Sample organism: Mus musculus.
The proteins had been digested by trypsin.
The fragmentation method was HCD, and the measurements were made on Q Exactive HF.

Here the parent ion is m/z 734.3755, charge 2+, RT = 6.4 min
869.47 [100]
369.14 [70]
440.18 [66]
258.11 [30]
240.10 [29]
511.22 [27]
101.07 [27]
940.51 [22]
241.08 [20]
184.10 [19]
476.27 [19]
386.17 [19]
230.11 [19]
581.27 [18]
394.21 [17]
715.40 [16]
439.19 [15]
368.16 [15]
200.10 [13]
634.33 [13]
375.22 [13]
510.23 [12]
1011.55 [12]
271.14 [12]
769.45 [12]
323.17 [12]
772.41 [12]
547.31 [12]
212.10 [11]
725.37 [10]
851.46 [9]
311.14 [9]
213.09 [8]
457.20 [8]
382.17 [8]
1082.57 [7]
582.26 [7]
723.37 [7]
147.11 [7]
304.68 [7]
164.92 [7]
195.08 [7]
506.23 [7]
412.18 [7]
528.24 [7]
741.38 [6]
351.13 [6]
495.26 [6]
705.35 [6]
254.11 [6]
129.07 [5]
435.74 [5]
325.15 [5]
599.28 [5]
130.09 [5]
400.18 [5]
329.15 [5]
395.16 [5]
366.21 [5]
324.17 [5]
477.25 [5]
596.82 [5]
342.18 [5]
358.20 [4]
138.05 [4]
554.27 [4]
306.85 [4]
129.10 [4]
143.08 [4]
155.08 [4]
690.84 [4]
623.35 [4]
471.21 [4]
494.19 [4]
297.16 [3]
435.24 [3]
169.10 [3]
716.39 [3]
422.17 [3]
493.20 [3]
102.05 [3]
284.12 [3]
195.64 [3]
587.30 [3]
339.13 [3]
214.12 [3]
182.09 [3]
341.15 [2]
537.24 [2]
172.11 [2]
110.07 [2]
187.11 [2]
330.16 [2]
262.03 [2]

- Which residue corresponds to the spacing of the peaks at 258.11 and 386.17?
  The gap comes to 128.06. The residue that fits is glutamine (Q), residue mass 128.06.

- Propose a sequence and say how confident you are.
  QEQAAAPGPAATK(succ)K [99%]

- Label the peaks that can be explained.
  a1 101.07; Imm-E 102.05; y1-H2O 129.10; y1-NH3 130.09; AA internal 143.08; y1 147.11; PG internal 155.08; AP internal 169.10; QA-CO internal 172.11; QA internal 200.10; AAA internal 214.12; a2 230.11; b2-H2O 240.10; b2-NH3 241.08; b2 258.11; QAA internal 271.14; APGP internal 323.17; EQA internal 329.15; TK(succ) internal 330.16; QAAA internal 342.18; b3-H2O 368.16; b3-NH3 369.14; y2 375.22; b3 386.17; PGPAA internal 394.21; EQAA internal 400.18; y8++ 435.24; b4-H2O 439.19; b4-NH3 440.18; b4 457.20; y3 476.27; PGPAAT internal 495.26; b5-H2O 510.23; b5-NH3 511.22; b5 528.24; y4 547.31; b6-H2O 581.27; y12-H2O++ 596.82; b6 599.28; y6 715.40; p-H2O++ 725.37; y7 772.41; y8-H2O 851.46; y8 869.47; y9 940.51; y10 1011.55; y11 1082.57

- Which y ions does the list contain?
  y1, y2, y3, y4, y6, y7, y8, y9, y10 and y11.

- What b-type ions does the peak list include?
  b2, b3, b4, b5 and b6.

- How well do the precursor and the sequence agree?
  By calculation the m/z is 734.3755, which means an error of -0.1 ppm.